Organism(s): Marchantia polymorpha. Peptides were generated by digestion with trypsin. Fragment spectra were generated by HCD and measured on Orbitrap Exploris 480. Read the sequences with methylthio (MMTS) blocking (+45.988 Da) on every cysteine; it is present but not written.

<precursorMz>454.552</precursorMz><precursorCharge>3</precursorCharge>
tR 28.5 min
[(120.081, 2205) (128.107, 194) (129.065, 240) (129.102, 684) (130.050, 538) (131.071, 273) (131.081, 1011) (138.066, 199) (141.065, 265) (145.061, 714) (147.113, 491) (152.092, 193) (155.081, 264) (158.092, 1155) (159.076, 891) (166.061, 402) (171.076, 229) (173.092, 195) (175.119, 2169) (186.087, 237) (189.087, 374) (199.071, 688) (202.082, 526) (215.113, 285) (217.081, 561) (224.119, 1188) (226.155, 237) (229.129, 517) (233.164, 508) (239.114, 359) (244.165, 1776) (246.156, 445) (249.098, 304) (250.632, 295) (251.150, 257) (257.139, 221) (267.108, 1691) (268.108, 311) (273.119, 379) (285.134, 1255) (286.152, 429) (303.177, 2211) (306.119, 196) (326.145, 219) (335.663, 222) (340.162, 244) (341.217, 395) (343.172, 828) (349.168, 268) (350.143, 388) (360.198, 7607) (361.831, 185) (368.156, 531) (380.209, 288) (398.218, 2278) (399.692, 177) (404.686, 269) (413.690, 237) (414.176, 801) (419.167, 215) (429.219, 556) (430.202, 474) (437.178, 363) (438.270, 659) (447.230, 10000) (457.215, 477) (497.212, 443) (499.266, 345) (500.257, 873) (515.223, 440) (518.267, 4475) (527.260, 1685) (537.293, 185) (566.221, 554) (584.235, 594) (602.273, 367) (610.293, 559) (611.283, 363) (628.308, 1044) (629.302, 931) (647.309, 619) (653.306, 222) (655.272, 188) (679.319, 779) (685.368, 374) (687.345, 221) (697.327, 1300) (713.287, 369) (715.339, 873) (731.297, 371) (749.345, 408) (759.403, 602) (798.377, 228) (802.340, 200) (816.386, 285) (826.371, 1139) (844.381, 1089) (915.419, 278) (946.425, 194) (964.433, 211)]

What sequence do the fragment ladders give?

Precursor neutral mass is 1360.634 Da (m/z 454.552, charge state 3+).

y ladder, read from the C-terminal end, beginning with water plus a proton (19.018):
y1 175.119: +156.101 = R
y2 246.156: +71.037 = A
y3 303.177: +57.021 = G
y4 360.198: +57.021 = G
y5 447.230: +87.032 = S
y6 518.267: +71.037 = A
y7 647.309: +129.042 = E
y 964.433: +317.124 = possibly M + W
From: last y ion; to: whole peptide (MH+); difference: 397.21 = a gap of unknown composition

Take a proton (1.007) as the start and read the b series from the N-terminus:
b 398.218: +397.211 = a gap of unknown composition
b 527.260: +129.042 = E
b 628.308: +101.048 = T
b 715.339: +87.031 = S
b 844.381: +129.042 = E
b 915.419: +71.038 = A

From these steps alone: <397.211>ETSEASGGAR.

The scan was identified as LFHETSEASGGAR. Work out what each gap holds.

LFH weighs 397.211, for the gap of 397.211.
The peptide's calculated mass is 1360.637 Da.

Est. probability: 99%
Labelled peaks: 120.081 imm F, 129.065 GA internal, 131.081 AS-CO internal, 141.065 AS-H2O internal, 145.061 SG internal, 152.092 y3^2, 158.092 y1-NH3, 159.076 AS internal, 171.076 TS-H2O internal, 175.119 y1, 186.087 GGA internal, 189.087 TS internal, 199.071 SE-H2O internal, 202.082 SGG internal, 215.113 y5-H2O^2, 217.081 SE internal, 224.119 y5^2, 229.129 y2-NH3, 233.164 a2, 239.114 HE-CO internal, 246.156 y2, 249.098 HE-H2O internal, 250.632 y6-H2O^2, 257.139 FH-CO internal, 267.108 HE internal, 273.119 ASGG internal, 285.134 FH internal, 286.152 y3-NH3, 303.177 y3, 343.172 y4-NH3, 349.168 b6-H2O^2, 350.143 HET-H2O internal, 360.198 y4, 368.156 HET internal, 380.209 b3-H2O, 398.218 b3, 413.690 b7-H2O^2, 414.176 FHE internal, 429.219 y5-H2O, 430.202 y5-NH3, 447.230 y5, 499.266 a4, 500.257 y6-H2O, 515.223 FHET internal, 518.267 y6, 527.260 b4, 610.293 b5-H2O, 628.308 b5, 629.302 y7-H2O, 647.309 y7, 687.345 a6, 697.327 b6-H2O, 715.339 b6, 816.386 a7, 826.371 b7-H2O, 844.381 b7, 915.419 b8, 946.425 y10-H2O, 964.433 y10